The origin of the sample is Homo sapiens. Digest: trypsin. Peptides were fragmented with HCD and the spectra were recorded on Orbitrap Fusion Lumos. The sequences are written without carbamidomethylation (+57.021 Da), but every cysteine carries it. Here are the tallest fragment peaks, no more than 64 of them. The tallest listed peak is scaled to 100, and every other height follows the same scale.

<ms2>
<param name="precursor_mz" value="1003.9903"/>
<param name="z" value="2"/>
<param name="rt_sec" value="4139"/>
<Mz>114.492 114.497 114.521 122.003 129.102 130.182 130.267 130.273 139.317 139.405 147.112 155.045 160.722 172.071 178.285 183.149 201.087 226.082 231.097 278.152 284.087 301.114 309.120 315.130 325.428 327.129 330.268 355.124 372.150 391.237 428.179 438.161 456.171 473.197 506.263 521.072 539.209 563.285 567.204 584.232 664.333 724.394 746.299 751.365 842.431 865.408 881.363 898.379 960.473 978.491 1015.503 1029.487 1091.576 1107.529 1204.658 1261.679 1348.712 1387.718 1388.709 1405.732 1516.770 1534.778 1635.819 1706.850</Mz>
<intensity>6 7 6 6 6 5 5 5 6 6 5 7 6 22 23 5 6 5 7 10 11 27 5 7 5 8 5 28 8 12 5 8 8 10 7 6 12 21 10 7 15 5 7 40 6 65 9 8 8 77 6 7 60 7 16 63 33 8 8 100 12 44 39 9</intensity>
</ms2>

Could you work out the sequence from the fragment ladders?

The precursor at m/z 1003.9903 with charge 2+ has a neutral mass of 2005.966 Da.

From a start of water plus a proton (19.018), the y ions read from the C-terminal end:
y1 147.112: +128.094 = K
y2 278.152: +131.040 = M
y3 391.237: +113.085 = L/I
y4 506.263: +115.026 = D
y5 563.285: +57.022 = G
y6 664.333: +101.048 = T
y7 751.365: +87.032 = S
y8 865.408: +114.043 = N
y9 978.491: +113.083 = L/I
y10 1091.576: +113.085 = L/I
y11 1204.658: +113.082 = L/I
y12 1261.679: +57.021 = G
y13 1348.712: +87.033 = S
y14 1405.732: +57.020 = G
y15 1534.778: +129.046 = E
y16 1635.819: +101.041 = T
y17 1706.850: +71.031 = A
MH+ - last y ion: 300.12 = a gap that may be H + Y, or N + W (this step gives no order)

Starting from a proton (1.007), the b series reads from the N-terminus:
b2 172.071: +171.064 = a gap that may be G + N (this step gives no order)
b3 301.114: +129.043 = E
b4 372.150: +71.036 = A
b5 473.197: +101.047 = T
b 746.299: +273.102 = a gap that may be C(+57.02) + L/I, or S + W (this step gives no order)
b 1029.487: +283.188 = a gap (residues unknown)

That gives <171.064>EATEGSGLLLNSTGDLMK; these steps do not settle the rest. Mass does not tell L from I, so L stands for either.

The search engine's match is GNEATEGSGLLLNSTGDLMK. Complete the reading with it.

171.064 Da is GN, whose residues add up to 171.064.
Peptide mass: 2005.963 Da (calculated).

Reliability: very high, 99%
Ion assignments: 129.102 y1-H2O+, 147.112 y1+, 155.045 b2-NH3+, 172.071 b2+, 201.087 int(EA), 231.097 int(TE), 278.152 y2+, 284.087 b3-NH3+, 301.114 b3+, 315.130 int(NEA), 355.124 b4-NH3+, 372.150 b4+, 391.237 y3+, 456.171 b5-NH3+, 473.197 b5+, 506.263 y4+, 563.285 y5+, 584.232 b6-H2O+, 664.333 y6+, 746.299 b8+, 751.365 y7+, 865.408 y8+, 960.473 y9-H2O+, 978.491 y9+, 1029.487 b11+, 1091.576 y10+, 1204.658 y11+, 1261.679 y12+, 1348.712 y13+, 1387.718 y14-H2O+, 1388.709 y14-NH3+, 1405.732 y14+, 1516.770 y15-H2O+, 1534.778 y15+, 1635.819 y16+, 1706.850 y17+